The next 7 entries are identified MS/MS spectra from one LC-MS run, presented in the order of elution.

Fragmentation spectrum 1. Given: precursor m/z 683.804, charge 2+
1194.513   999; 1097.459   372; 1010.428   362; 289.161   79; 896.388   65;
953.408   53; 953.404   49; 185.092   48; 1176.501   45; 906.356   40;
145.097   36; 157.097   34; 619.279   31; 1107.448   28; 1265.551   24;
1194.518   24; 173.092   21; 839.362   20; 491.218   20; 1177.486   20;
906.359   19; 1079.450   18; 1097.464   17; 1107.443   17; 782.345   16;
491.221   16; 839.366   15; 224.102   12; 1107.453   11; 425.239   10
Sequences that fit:
- TAPSGGGGYQSDNR, probability 99%
Marked peaks: 145.097 is a2 | 157.097 is internal-PS-28 | 173.092 is b2 | 185.092 is internal-PS | 289.161 is y2 | 491.221 is y4 | 619.279 is y5 | 782.345 is y6 | 839.366 is y7 | 896.388 is y8 | 953.408 is y9 | 1010.428 is y10 | 1079.450 is y11-18 | 1097.459 is y11 | 1176.501 is y12-18 | 1177.486 is y12-17 | 1194.513 is y12 | 1265.551 is y13

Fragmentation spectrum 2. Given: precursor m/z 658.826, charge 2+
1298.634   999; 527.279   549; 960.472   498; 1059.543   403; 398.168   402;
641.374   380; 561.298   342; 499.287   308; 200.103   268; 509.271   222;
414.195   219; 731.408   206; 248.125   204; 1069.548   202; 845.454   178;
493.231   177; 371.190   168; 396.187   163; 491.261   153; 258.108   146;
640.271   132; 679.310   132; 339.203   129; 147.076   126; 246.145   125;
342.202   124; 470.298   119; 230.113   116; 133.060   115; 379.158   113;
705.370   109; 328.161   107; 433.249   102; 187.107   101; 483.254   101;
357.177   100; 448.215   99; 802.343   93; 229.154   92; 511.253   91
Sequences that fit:
- QEVDNAVNQTAK, probability 90%
Marked peaks: 230.113 is a2 | 258.108 is b2 | 357.177 is b3 | 561.298 is y5 | 731.408 is y7 | 845.454 is y8 | 960.472 is y9 | 1059.543 is y10

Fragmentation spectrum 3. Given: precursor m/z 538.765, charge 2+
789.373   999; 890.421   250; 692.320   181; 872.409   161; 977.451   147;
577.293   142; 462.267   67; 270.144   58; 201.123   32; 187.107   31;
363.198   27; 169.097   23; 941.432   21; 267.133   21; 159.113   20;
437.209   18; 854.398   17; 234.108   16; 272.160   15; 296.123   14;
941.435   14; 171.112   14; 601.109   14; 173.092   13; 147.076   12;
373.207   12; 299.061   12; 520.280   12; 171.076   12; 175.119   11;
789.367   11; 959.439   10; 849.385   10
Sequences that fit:
- VSTPDDVTSR, probability 99%
Marked peaks: 159.113 is a2 | 169.097 is b2-18 | 175.119 is y1 | 187.107 is b2 | 201.123 is internal-VT | 270.144 is b3-18 | 363.198 is y3 | 462.267 is y4 | 577.293 is y5 | 692.320 is y6 | 789.373 is y7 | 872.409 is y8-18 | 890.421 is y8 | 959.439 is y9-18 | 977.451 is y9

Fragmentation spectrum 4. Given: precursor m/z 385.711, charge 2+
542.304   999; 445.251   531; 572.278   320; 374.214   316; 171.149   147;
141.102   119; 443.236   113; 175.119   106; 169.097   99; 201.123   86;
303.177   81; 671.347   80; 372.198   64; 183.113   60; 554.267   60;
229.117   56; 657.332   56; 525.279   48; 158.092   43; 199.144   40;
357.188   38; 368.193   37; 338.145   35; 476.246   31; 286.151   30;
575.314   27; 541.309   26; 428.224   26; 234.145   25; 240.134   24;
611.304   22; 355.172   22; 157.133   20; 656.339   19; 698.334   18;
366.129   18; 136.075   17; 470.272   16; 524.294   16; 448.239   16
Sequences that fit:
- LDPAAGAR, probability 99%
Marked peaks: 141.102 is internal-PA-28 | 158.092 is y1-17 | 169.097 is internal-PA | 175.119 is y1 | 201.123 is a2 | 229.117 is b2 | 240.134 is internal-PAA | 286.151 is y3-17 | 303.177 is y3 | 357.188 is y4-17 | 368.193 is internal-PAAGA | 374.214 is y4 | 428.224 is y5-17 | 445.251 is y5 | 525.279 is y6-17 | 542.304 is y6 | 657.332 is y7

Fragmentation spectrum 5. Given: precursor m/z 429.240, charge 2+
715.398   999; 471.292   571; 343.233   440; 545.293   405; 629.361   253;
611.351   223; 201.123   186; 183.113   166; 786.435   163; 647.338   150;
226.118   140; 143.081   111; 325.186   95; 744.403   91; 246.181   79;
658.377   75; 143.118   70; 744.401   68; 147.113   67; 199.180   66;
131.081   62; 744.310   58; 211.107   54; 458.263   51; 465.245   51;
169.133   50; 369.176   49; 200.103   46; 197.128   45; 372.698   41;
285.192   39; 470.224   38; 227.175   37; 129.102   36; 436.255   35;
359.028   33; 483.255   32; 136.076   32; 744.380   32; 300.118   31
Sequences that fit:
- EVGTPQVK, probability 85%
- none of these, probability 15%
Marked peaks: 129.102 is y1-18 | 147.113 is y1 | 201.123 is a2 | 211.107 is b2-18 | 246.181 is y2 | 325.186 is internal-PQV | 369.176 is b4-18 | 471.292 is y4 | 611.351 is y6-18 | 629.361 is y6

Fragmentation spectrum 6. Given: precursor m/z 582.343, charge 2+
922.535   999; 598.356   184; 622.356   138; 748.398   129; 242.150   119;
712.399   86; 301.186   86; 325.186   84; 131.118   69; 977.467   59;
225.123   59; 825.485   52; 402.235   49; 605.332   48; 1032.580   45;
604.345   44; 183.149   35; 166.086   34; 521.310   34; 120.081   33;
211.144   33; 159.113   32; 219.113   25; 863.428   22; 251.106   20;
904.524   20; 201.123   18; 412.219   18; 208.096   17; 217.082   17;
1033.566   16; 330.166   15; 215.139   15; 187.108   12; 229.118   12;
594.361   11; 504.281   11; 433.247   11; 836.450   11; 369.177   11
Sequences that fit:
- IQPLNPVTPGK, probability 98%
Marked peaks: 183.149 is internal-PL-28 | 187.108 is y2-17 | 201.123 is internal-VT | 211.144 is internal-PL | 225.123 is b2-17 | 242.150 is b2 | 301.186 is y3 | 325.186 is internal-PLN | 402.235 is y4 | 412.219 is internal-NPVT | 521.310 is internal-PLNPV | 598.356 is y6 | 622.356 is internal-PLNPVT | 712.399 is y7 | 825.485 is y8 | 904.524 is y9-18 | 922.535 is y9 | 1032.580 is y10-18 | 1033.566 is y10-17

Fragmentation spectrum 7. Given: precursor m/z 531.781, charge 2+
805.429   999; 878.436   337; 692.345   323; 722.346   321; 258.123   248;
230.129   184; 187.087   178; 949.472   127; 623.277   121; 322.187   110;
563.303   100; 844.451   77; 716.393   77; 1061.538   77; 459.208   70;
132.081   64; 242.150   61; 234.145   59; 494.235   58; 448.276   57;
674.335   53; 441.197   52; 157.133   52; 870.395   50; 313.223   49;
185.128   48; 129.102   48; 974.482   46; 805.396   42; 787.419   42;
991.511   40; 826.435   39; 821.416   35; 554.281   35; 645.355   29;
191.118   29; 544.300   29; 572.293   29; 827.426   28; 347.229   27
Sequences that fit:
- AWLEDTISK, probability 90%
Marked peaks: 129.102 is y1-18 | 230.129 is a2 | 234.145 is y2 | 258.123 is b2 | 347.229 is y3 | 448.276 is y4 | 459.208 is internal-LEDT | 563.303 is y5 | 674.335 is y6-18 | 692.345 is y6 | 787.419 is y7-18 | 805.429 is y7 | 974.482 is y8-17 | 991.511 is y8

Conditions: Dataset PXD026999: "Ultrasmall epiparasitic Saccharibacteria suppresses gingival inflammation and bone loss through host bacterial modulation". The sample was prepared from Schaalia odontolytica. The study asks how association with the ultrasmall epibiont Saccharibacteria (TM7) changes its host bacterium Schaalia odontolytica XH001 and its ability to induce periodontal inflammation. Cell wall proteomes of XH001 cultures with and without the TM7 epibiont (5 biological replicates each) were compared by nanoLC-MS/MS. The sample: material: cell wall; medium: brain heart infusion (BHI) broth; time: 24 h growth; extract: mutanolysin-released cell wall proteins. The proteins were cleaved with trypsin. Acquisition instrument: Orbitrap Fusion.